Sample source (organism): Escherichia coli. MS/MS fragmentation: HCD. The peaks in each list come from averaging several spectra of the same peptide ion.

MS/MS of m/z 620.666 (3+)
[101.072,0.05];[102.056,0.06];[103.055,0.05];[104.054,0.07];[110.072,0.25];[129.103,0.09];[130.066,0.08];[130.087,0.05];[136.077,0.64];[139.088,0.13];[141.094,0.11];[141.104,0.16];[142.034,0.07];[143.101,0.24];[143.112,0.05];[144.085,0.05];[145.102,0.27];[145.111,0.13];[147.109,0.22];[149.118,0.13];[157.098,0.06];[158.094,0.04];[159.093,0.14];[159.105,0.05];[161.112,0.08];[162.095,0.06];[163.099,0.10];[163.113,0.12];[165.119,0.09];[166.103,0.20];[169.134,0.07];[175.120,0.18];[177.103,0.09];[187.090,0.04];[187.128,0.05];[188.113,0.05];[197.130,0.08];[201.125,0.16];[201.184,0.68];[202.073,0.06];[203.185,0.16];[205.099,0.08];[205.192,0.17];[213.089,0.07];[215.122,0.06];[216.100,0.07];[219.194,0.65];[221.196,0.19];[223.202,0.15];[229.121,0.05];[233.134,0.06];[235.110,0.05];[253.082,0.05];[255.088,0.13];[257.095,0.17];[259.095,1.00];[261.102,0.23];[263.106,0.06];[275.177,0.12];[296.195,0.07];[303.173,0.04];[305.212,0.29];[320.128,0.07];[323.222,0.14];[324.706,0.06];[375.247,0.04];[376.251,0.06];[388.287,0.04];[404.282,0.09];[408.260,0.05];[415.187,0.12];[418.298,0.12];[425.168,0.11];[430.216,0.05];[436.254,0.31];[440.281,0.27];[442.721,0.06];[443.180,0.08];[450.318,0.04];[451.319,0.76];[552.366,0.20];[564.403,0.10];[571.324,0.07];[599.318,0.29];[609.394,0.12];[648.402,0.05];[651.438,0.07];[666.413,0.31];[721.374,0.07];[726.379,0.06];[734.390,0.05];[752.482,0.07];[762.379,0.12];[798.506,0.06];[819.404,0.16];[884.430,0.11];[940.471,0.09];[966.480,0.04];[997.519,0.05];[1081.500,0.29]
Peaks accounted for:
451.32: y1
552.37: y2
609.39: y3
666.41: y4
436.25: b1
599.32: b2
762.38: b3
819.40: b4
966.48: b5
1081.50: b6
296.20: y3-H2O^2+
648.40: y4-H2O
324.71: y4-H2O^2+
408.26: a1
571.32: a2
734.39: a3
216.10: int(GGT)
320.13: int(GFD)
104.05: immonium M
136.08: immonium Y
305.21: cleaved tag
Interpretation: (itraq8)-MYYGFDIGGTK(itraq8), 99%
Matched intensity: 29%
Cleavages seen: 10 of 10
Source protein: N-acetyl-D-glucosamine kinase (nagK, P75959)
Residues: 1-11